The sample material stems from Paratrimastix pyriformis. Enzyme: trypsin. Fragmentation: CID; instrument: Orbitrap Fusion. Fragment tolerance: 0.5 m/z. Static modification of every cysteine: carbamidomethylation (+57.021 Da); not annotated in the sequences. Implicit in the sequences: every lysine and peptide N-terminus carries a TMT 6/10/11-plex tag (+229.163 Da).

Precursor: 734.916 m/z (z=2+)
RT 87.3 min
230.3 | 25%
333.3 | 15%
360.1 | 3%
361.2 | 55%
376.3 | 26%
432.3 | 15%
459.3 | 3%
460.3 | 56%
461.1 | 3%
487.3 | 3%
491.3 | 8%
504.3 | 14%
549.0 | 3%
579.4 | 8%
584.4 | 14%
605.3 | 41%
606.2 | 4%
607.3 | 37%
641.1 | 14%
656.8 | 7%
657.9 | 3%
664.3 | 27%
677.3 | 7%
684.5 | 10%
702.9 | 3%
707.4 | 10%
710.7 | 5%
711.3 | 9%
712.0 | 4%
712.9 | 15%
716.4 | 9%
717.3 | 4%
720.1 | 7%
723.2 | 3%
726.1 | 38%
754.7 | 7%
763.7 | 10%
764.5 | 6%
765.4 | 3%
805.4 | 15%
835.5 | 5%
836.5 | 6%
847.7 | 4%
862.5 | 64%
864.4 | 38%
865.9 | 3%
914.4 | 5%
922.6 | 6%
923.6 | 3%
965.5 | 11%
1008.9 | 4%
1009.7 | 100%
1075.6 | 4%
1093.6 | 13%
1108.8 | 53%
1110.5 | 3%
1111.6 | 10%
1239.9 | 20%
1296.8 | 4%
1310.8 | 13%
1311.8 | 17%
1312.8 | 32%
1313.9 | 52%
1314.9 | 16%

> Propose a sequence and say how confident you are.
MVFGAETQK 0.99

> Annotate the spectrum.
1009.7 is y7, 862.5 is y6, 460.3 is b2, 361.2 is b1, 1108.8 is y8, 605.3 is y3, 864.4 is b6, 726.1 is precursor-H2O^2, 607.3 is b3, 664.3 is b4, 376.3 is y1, 432.3 is a2, 333.3 is a1, 805.4 is y5, 504.3 is y2, 1093.6 is b8, 965.5 is b7, 707.4 is a5, 716.4 is y4-H2O, 579.4 is a3, 836.5 is a6, 606.2 is y3 13C, 1075.6 is b8-H2O, 461.1 is b2 13C, 487.3 is y2-NH3